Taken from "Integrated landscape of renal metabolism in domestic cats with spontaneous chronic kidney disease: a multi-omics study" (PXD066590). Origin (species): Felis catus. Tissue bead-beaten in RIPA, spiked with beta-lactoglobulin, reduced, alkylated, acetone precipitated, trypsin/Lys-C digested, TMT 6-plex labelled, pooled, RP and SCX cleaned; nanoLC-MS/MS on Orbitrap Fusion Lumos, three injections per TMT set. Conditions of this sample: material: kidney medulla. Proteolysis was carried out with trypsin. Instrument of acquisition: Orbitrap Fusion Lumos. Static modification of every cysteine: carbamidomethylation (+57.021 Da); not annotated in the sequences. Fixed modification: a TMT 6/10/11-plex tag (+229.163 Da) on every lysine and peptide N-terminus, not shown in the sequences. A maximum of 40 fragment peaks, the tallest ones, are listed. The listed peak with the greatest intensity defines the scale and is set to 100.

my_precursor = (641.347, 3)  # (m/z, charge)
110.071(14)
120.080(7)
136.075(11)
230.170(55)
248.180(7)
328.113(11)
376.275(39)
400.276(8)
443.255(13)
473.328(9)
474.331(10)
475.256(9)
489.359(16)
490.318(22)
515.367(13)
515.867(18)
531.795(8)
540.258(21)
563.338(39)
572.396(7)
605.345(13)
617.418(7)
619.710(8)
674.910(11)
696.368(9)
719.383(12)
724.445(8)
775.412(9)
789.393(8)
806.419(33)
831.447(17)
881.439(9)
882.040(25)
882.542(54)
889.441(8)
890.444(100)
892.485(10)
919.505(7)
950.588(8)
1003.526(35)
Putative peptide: IGYPDDIISNDNK
ID confidence: 99%
Modifications: only the fixed ones; Molecular formula: C79[13C]8H138N18[15N]2O28; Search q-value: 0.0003; Species: Felis catus; Measured neutral mass: 1921.019 Da
Annotation:
immonium Y	136.075
cleaved tag	230.170
internal-PDD	328.113
y1	376.275
b2	400.276
y2	490.318
b3	563.338
y3	605.345
y4	719.383
b5	775.412
y5-NH3	789.393
y5	806.419
b6	890.444
y6	919.505
b7	1003.526